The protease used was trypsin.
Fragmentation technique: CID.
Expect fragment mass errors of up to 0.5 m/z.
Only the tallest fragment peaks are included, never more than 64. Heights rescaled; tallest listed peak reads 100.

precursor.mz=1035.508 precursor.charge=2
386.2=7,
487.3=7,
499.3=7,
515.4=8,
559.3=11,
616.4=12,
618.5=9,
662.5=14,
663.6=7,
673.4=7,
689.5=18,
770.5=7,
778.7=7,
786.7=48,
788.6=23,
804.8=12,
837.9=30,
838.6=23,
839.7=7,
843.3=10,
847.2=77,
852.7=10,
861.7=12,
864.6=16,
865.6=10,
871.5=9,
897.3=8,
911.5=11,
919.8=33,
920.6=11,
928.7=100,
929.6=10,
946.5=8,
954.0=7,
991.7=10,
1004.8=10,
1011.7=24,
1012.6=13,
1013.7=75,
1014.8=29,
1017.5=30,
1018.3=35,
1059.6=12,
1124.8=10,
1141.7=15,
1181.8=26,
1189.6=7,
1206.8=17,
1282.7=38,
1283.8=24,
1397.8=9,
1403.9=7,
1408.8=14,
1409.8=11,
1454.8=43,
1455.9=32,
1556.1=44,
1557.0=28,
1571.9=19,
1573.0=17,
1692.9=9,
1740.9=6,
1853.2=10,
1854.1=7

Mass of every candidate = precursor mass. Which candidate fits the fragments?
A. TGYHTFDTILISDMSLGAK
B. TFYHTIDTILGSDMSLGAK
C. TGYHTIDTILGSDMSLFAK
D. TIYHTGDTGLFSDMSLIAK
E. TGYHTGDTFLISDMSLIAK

D, i.e. TIYHTGDTGLFSDMSLIAK.

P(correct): 90%
Peak assignments:
487.3: a4
515.4: b4
616.4: b5
662.5: y6
663.6: y6 iso1
673.4: b6
770.5: b7-H2O
778.7: y15++
788.6: b7
847.2: y16++
861.7: a8 or b16-H2O++
864.6: y8
865.6: y8 iso1
871.5: b8-H2O
919.8: y17-H2O++
928.7: y17++
946.5: b9
1011.7: y9
1012.6: y9 iso1
1059.6: b10
1124.8: y10
1181.8: y11
1206.8: b11
1282.7: y12
1283.8: y12 iso1
1397.8: y13
1408.8: b13
1409.8: b13 iso1
1454.8: y14
1455.9: y14 iso1
1556.1: y15
1557.0: y15 iso1
1692.9: y16
1853.2: b17
1854.1: b17 iso1